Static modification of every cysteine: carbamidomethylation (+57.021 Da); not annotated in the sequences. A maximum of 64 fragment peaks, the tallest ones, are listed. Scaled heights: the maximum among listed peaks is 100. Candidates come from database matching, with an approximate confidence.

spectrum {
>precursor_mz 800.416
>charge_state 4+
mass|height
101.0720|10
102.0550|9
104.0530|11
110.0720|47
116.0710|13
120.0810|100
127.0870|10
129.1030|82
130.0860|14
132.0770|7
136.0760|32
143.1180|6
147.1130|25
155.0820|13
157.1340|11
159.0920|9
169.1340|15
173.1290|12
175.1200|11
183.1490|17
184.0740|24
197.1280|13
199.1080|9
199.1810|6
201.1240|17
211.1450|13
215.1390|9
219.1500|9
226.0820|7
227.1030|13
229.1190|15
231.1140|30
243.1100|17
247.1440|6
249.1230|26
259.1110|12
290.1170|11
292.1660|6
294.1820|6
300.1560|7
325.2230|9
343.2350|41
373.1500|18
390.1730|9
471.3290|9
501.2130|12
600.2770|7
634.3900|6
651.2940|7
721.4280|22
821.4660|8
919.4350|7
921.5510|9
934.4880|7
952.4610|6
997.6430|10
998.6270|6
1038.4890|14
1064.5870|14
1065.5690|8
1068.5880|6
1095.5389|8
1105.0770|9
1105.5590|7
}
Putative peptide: EFNQVEIKPEM[Oxidation]VGHYLAEFSISYKPVK
How sure: very likely
Formula: C148H224N34O43S
Calculated mass: 3197.6107 Da
Bonds covered: 7 of 26
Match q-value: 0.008
From protein: Ribosomal protein S12 (NCU00971, Q7SGF1)
Species: Neurospora crassa
Identified fragments: Q immonium at 101.0720, a1 at 102.0550, M immonium at 104.0530, H immonium at 110.0720, F immonium at 120.0810, y1-H2O at 129.1030, y1-NH3 at 130.0860, Y immonium at 136.0760, y1 at 147.1130, int. PV-CO at 169.1340, int. SI-CO at 173.1290, int. PV at 197.1280, int. PE-CO at 199.1080, int. SI at 201.1240, int. PE at 227.1030, int. VE at 229.1190, int. NQ at 243.1100, a2 at 249.1230, b2-H2O at 259.1110, int. YK at 292.1660, y3-H2O at 325.2230, y3 at 343.2350, b3-H2O at 373.1500, y4 at 471.3290, b4-H2O at 501.2130, b5-H2O at 600.2770, y5 at 634.3900, y6 at 721.4280, y8 at 921.5510, y9 at 1068.5880

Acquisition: The sample is from Neurospora crassa. Sample details: strain: FGSC 2489; genotype: wild type; medium: Vogel's salts, pre-grown on 2% sucrose; treatment: D-galacturonic acid + L-rhamnose; dose: 1 mM each; time: 2 minute. Protein digestion was performed with trypsin. The mass spectrometer used for acquisition was Q Exactive.